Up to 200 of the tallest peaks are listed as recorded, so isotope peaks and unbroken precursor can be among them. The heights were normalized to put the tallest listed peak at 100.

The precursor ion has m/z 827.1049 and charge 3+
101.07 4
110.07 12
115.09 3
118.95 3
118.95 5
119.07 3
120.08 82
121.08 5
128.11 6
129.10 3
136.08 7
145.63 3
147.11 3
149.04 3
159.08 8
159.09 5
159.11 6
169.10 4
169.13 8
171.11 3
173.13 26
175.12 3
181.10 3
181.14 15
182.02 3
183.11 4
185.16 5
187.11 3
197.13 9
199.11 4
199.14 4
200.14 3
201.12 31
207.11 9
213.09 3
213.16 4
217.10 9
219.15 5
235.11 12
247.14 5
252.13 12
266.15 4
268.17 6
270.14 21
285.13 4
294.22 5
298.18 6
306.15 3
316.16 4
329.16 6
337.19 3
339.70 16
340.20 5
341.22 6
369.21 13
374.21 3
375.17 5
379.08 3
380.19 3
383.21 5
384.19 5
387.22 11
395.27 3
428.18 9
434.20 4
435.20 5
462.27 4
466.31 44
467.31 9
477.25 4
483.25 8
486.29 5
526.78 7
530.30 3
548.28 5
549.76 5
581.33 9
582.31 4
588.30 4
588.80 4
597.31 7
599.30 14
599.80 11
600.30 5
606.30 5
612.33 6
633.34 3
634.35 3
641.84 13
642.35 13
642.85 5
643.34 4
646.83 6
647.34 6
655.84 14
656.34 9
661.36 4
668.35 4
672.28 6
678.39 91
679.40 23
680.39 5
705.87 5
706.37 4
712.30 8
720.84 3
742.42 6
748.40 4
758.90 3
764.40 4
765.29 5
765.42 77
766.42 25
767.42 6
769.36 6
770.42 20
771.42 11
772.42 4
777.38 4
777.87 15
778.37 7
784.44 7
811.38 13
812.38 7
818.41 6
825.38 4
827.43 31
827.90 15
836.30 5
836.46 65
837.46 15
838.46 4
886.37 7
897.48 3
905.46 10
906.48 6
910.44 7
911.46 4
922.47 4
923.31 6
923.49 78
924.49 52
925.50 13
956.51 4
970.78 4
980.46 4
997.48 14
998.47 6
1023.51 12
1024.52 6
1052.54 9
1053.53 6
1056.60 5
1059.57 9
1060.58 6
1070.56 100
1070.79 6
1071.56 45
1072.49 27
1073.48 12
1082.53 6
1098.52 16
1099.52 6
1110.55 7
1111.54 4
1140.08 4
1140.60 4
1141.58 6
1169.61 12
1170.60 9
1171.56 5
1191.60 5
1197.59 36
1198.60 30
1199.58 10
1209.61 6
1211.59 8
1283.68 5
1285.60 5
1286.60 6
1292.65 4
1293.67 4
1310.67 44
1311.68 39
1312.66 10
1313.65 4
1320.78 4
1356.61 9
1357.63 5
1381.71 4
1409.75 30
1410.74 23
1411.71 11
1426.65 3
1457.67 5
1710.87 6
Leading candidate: VTSVVFHPSQDLVFSASPDATIR[+6.0201]
How sure: 0.99
Elemental formula: C105[13C]6H173N29O35
Error: +3.2 ppm
Explained intensity: 64%
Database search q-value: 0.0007
Species: Homo sapiens
Observed mass: 2478.293 Da
Fragment assignments: 181.14 = y1, 294.22 = y2, 395.27 = y3, 466.31 = y4, 581.33 = y5, 678.39 = y6, 339.70 = y6²⁺, 765.42 = y7, 383.21 = y7²⁺, 836.46 = y8, 923.49 = y9, 1070.56 = y10, 1140.08 = y21²⁺, 201.12 = b2, 387.22 = b4, 486.29 = b5, 770.42 = b7, 1197.59 = b11, 599.30 = b11²⁺, 1310.67 = b12, 655.84 = b12²⁺, 1409.75 = b13, 661.36 = y6-NH3, 748.40 = y7-NH3, 374.21 = y7-H2O²⁺, 1052.54 = y10-H2O, 526.78 = y10-H2O²⁺, 633.34 = y12-NH3²⁺, 183.11 = b2-H2O, 270.14 = b3-H2O, 369.21 = b4-H2O, 646.83 = b12-H2O²⁺, 1141.58 = b22-NH3²⁺, 173.13 = a2, 159.08 = internal SA, 159.11 = internal SV-CO, 169.10 = internal SV-H2O, 185.16 = internal LV-CO, 187.11 = internal SV, 199.14 = internal VV, 207.11 = internal FS-CO, 213.09 = internal PD, 213.16 = internal LV, 217.10 = internal FS-H2O, 219.15 = internal VF-CO, 235.11 = internal FS, 247.14 = internal VF, 285.13 = internal FH, 428.18 = internal PSQD, 101.07 = imm(Q), 110.07 = imm(H), 120.08 = imm(F), 121.08 = imm(F)+i, 340.20 = y6²⁺+i, 467.31 = y4+i, 599.80 = b11²⁺+i, 600.30 = b11²⁺+2i, 647.34 = b12-H2O²⁺+i, 656.34 = b12²⁺+i, 679.40 = y6+i, 766.42 = y7+i, 767.42 = y7+2i, 771.42 = b7+i, 837.46 = y8+i, 838.46 = y8+2i, 924.49 = y9+i, 925.50 = y9+2i, 1053.53 = y10-H2O+i, 1071.56 = y10+i, 1198.60 = b11+i, 1311.68 = b12+i, 1410.74 = b13+i

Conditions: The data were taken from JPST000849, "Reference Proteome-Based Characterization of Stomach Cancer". This one is from Homo sapiens. Experimental condition: strain: SNU-1; material: cells; health: stomach cancer; fraction: fraction 7. Digestion: trypsin. Measured on Q Exactive (HCD).